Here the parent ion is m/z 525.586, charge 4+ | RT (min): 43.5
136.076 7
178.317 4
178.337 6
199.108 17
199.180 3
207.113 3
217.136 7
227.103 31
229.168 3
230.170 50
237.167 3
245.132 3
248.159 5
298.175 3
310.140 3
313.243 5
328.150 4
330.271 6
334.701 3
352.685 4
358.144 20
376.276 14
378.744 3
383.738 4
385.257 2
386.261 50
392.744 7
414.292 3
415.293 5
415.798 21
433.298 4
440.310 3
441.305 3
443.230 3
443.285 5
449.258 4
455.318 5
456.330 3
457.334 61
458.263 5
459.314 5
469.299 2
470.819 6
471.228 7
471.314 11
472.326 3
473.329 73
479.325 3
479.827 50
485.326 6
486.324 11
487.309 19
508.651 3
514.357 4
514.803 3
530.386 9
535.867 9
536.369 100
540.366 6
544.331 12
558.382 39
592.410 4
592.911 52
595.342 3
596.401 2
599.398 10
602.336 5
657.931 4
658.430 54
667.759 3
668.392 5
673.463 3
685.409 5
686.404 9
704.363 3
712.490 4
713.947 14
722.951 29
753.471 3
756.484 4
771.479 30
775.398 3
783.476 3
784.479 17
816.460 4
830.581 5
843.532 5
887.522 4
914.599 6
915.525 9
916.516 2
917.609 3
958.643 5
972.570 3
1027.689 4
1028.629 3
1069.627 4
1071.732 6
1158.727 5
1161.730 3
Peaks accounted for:
* 199.108 = internal-TP
* 217.136 = internal-MI-28
* 227.103 = internal-PE
* 229.168 = b2^2
* 230.170 = tag ion
* 237.167 = y2^2
* 245.132 = internal-MI
* 310.140 = internal-TPE-18
* 328.150 = internal-TPE
* 358.144 = internal-PEM
* 376.276 = y1
* 383.738 = b5-18^2
* 392.744 = b5^2
* 415.798 = y3^2
* 440.310 = b2-17
* 441.305 = internal-K(tmt)T-18
* 449.258 = b6-18^2
* 455.318 = y2-18
* 457.334 = b2
* 458.263 = b6^2
* 459.314 = internal-K(tmt)T
* 471.228 = internal-PEMI
* 471.314 = y4-17^2
* 473.329 = y2
* 479.827 = y4^2
* 486.324 = internal-QK(tmt)
* 514.803 = b7^2
* 530.386 = a3
* 536.369 = y5^2
* 540.366 = b3-18
* 558.382 = b3
* 592.911 = y6^2
* 658.430 = y7^2
* 685.409 = internal-K(tmt)TPE
* 712.490 = internal-IIQK(tmt)
* 713.947 = y8-18^2
* 722.951 = y8^2
* 756.484 = a5
* 771.479 = y9^2
* 784.479 = b5
* 830.581 = y3
* 887.522 = a6
* 915.525 = b6
* 958.643 = y4
* 1071.732 = y5
Peptide matches:
  VK(tmt)TPEMIIQK(tmt)PK(tmt) 99%
Modified residues: a TMT 6/10/11-plex tag on K2, a TMT 6/10/11-plex tag on K10 and a TMT 6/10/11-plex tag on K12
Chemical formula: C88[13C]12H174N19[15N]3O23S
Calculated monoisotopic mass: 2098.3157 Da
Share of listed intensity explained: 74%
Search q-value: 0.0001
Observed mass: 2098.315 Da
Order not fixed by the main ion series: V1-K2

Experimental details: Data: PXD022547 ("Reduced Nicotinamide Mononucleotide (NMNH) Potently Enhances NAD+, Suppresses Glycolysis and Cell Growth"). Species sampled: Homo sapiens. Digest: trypsin. The measurements used Orbitrap Fusion Lumos as the mass spectrometer and HCD for fragmentation.